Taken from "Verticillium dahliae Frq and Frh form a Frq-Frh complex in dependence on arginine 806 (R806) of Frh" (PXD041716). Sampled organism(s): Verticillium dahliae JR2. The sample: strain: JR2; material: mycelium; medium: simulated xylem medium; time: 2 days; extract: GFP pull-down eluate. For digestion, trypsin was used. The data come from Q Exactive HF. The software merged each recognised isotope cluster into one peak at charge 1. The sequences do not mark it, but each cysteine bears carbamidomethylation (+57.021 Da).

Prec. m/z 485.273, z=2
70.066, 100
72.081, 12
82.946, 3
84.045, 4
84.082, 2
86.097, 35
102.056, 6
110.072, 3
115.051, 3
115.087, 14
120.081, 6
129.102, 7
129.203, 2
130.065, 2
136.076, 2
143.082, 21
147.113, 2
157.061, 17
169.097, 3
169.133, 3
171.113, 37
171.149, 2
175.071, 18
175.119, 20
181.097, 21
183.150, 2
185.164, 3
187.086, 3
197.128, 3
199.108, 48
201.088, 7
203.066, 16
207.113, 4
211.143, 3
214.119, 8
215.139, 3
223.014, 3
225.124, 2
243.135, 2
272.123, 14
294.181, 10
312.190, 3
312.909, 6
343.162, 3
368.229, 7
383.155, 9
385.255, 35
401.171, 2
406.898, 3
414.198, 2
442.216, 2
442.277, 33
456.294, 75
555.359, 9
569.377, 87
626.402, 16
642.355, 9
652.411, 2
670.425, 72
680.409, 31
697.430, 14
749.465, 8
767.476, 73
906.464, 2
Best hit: SDPTIAPLR (confident)
Mods: none
Chemical formula: C42H72N12O14
Theoretical neutral mass: 968.5291 Da
Bond coverage: 6 of 8
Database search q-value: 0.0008
Assigned peaks: 70.066 (immonium P), 86.097 (immonium L/I), 169.097 (internal AP), 171.113 (internal PT-CO), 175.071 (a2), 175.119 (y1), 181.097 (internal PT-H2O), 183.150 (internal PL-CO), 197.128 (internal TI-H2O), 199.108 (internal PT), 203.066 (b2), 211.143 (internal PL), 215.139 (internal TI), 272.123 (a3), 294.181 (internal PTI-H2O), 312.190 (internal PTI), 368.229 (y3-NH3), 383.155 (b4-H2O), 385.255 (y3), 401.171 (b4), 456.294 (y4), 569.377 (y5), 652.411 (y6-H2O), 670.425 (y6), 749.465 (y7-H2O), 767.476 (y7)